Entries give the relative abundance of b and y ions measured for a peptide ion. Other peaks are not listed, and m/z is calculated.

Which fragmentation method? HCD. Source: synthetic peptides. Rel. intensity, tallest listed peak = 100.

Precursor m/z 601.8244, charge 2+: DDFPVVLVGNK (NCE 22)
231.061	19	b2
261.156	1	y2
318.177	14	y3
378.130	25	b3
413.263	80	y8++
417.246	10	y4
475.182	5	b4
486.797	46	y9++
530.330	12	y5
574.251	4	b5
629.398	12	y6
673.319	5	b6
728.466	10	y7
786.403	4	b7
825.519	100	y8
885.472	3	b8
972.588	5	y9

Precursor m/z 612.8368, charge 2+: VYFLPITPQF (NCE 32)
166.086	89	y1
263.139	100	b2
294.145	15	y2
391.198	100	y3
410.207	64	b3
492.245	24	y4
523.292	6	b4
620.344	7	b5
702.382	25	y6
815.466	4	y7
834.476	5	b7
1059.587	8	b9

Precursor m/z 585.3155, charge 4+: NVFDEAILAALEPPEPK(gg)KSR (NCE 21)
214.119	20	b2
432.242	8	y10+++
479.600	7	y12+++
517.295	15	y13+++
526.796	88	y8++
591.317	47	y9++
647.859	58	y10++
676.294	21	b6
683.378	81	y11++
709.048	19	y18+++
718.896	100	y12++
775.438	61	y13++
789.378	33	b7
831.981	12	y14++
867.499	7	y15++
902.462	8	b8
1044.536	9	b10

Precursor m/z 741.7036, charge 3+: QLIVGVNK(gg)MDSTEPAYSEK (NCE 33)
147.113	27	y1
242.150	32	b2
276.155	6	y2
355.234	17	b3
363.187	36	y3
526.251	22	y4
597.288	10	y5
694.341	100	y6
750.338	9	y12++
823.383	14	y7
885.404	6	y15++
924.431	17	y8
934.938	9	y16++
991.480	6	y17++
1011.463	33	y9
1126.490	46	y10
1257.530	28	y11
1499.668	5	y12